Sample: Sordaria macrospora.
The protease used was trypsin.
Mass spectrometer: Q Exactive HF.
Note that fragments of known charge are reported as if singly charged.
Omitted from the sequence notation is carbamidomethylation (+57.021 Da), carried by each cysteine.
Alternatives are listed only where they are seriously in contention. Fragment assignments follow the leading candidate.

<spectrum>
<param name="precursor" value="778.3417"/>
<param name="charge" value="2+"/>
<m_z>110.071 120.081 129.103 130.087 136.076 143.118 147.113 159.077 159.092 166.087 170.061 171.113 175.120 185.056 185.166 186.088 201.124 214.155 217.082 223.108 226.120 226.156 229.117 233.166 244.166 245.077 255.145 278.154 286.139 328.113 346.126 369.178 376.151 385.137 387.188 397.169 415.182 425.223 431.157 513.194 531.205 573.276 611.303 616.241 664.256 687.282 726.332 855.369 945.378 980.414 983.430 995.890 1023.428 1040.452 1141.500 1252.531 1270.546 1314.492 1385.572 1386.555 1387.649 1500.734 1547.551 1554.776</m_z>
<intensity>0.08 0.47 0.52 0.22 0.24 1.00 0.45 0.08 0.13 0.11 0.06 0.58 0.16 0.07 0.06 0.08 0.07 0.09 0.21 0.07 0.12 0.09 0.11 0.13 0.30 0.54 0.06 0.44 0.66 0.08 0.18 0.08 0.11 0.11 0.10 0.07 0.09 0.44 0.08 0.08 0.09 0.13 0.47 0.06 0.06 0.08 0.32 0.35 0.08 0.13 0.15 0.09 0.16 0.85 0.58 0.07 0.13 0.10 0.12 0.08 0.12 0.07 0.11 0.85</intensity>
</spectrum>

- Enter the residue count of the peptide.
  Peptide length = 13 residues.

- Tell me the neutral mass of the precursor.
  Subtract 1.00728 from the m/z and multiply the result by 2: 1554.669 Da.

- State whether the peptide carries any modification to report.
  None.

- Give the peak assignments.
    120.081 imm. F
  129.103 y(1)-H2O
  130.087 y(1)-NH3
  143.118 a(2)
  147.113 y(1)
  159.077 internal TG
  159.092 imm. W
  171.113 b(2)
  186.088 internal GQ
  201.124 internal LD-CO
  217.082 internal DE-CO
  229.117 internal LD
  245.077 internal DE
  278.154 y(2)
  286.139 b(3)
  328.113 internal DET-H2O
  346.126 internal DET
  387.188 a(4)
  397.169 b(4)-H2O
  415.182 b(4)
  425.223 y(3)
  431.157 internal EDW
  611.303 y(4)
  726.332 y(5)
  855.369 y(6)
  945.378 b(9)
  983.430 y(7)
  1023.428 y(8)-NH3
  1040.452 y(8)
  1141.500 y(9)
  1252.531 y(10)-H2O
  1270.546 y(10)
  1385.572 y(11)

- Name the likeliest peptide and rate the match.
  1. GLDETGQEDWFMK (0.99)